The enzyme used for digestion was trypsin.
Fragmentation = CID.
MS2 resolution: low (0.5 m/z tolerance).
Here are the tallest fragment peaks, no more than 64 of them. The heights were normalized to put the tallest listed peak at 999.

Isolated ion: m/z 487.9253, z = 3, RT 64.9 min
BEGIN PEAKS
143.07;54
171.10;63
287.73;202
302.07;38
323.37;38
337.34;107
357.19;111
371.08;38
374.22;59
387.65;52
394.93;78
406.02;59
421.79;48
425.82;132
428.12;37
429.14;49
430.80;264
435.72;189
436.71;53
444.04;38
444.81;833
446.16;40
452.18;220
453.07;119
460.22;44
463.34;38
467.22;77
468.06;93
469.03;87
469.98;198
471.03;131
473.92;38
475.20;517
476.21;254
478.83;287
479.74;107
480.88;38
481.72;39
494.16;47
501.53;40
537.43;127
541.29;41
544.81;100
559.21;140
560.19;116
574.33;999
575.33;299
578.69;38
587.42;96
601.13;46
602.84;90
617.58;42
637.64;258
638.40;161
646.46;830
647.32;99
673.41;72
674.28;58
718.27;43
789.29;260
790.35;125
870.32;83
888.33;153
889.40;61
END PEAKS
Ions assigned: [(143.07, "a2"), (171.10, "b2"), (287.73, "y5++"), (357.19, "y3-NH3"), (371.08, "b4-H2O"), (374.22, "y3"), (435.72, "b9-H2O++"), (444.81, "b9++"), (452.18, "y8++"), (460.22, "b5"), (475.20, "y4"), (494.16, "b10++"), (537.43, "y10++"), (541.29, "b6-H2O"), (544.81, "b11++"), (559.21, "b6"), (574.33, "y5"), (575.33, "y5 iso1"), (602.84, "y11++"), (646.46, "y12++"), (673.41, "y6"), (789.29, "b8"), (790.35, "b8 iso1"), (870.32, "b9-H2O"), (888.33, "b9"), (889.40, "b9 iso1")]
Sequences that fit:
1) GISMAVDDVVTNLK: confident, 99%
Modifications: none
Monoisotopic mass: 1460.7545 Da
Mass error: -0.3 ppm
Share of listed intensity explained: 62%
Backbone bonds with an ion: 9 of 13
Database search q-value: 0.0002
Neutral mass: 1460.754 Da
Order not fixed by the main ion series: G1-I2, N12-K14